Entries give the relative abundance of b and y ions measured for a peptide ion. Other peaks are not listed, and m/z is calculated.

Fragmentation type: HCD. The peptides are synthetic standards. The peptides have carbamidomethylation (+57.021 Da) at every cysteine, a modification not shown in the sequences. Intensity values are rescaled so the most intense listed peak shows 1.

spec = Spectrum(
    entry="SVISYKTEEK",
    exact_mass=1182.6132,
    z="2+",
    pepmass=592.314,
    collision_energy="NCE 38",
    m_z=np.array([147.113, 187.108, 276.155, 300.192, 399.206, 405.198, 442.722, 499.264, 506.246, 634.341, 797.404, 884.436, 997.520]),
    rel=np.array([0.293, 0.854, 0.233, 0.118, 0.042, 0.118, 0.131, 0.109, 0.625, 0.444, 0.341, 1.000, 0.390]),
    ion=["y1+", "b2+", "y2+", "b3+", "y6++", "y3+", "y7++", "y8++", "y4+", "y5+", "y6+", "y7+", "y8+"]
)

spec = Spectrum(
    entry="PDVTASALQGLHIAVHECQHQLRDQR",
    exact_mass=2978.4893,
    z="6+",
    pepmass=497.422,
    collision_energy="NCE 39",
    m_z=np.array([175.119, 213.087, 303.178, 312.155, 413.203, 484.240, 502.904, 535.927, 540.786, 597.301, 620.802, 642.987, 685.323, 753.853, 803.387, 838.905, 895.447]),
    rel=np.array([0.354, 0.575, 1.000, 0.259, 0.136, 0.055, 0.104, 0.053, 0.042, 0.056, 0.228, 0.083, 0.234, 0.105, 0.091, 0.275, 0.161]),
    ion=["y1+", "b2+", "y2+", "b3+", "b4+", "b5+", "y11+++", "y12+++", "y8++", "y14+++", "y9++", "y15+++", "y10++", "y11++", "y12++", "y13++", "y14++"]
)

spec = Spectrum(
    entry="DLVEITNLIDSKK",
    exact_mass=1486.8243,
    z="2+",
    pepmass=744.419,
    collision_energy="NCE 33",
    m_z=np.array([147.113, 229.118, 328.187, 362.240, 457.229, 477.267, 590.351, 630.364, 671.361, 671.367, 817.478, 918.525, 1031.609, 1160.652, 1259.721]),
    rel=np.array([0.198, 1.000, 0.262, 0.088, 0.273, 0.135, 0.135, 0.142, 0.044, 0.044, 0.157, 0.402, 0.268, 0.353, 0.086]),
    ion=["y1+", "b2+", "b3+", "y3+", "b4+", "y4+", "y5+", "y11++", "b6+", "b12++", "y7+", "y8+", "y9+", "y10+", "y11+"]
)

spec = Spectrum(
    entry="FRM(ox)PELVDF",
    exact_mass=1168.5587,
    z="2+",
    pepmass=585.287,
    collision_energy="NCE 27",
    m_z=np.array([166.086, 281.113, 304.177, 339.157, 380.182, 395.699, 445.234, 451.212, 493.266, 502.747, 677.308, 719.361, 790.392, 866.396, 889.460, 1004.487, 1022.498]),
    rel=np.array([0.418, 0.880, 0.020, 0.111, 0.046, 0.239, 0.134, 0.059, 0.010, 0.173, 0.243, 0.016, 0.652, 0.007, 1.000, 0.381, 0.009]),
    ion=["y1+", "y2+", "b2+", "b5++", "y3+", "b6++", "b7++", "b3+", "y4+", "b8++", "b5+", "y6+", "b6+", "y7+", "b7+", "b8+", "y8+"]
)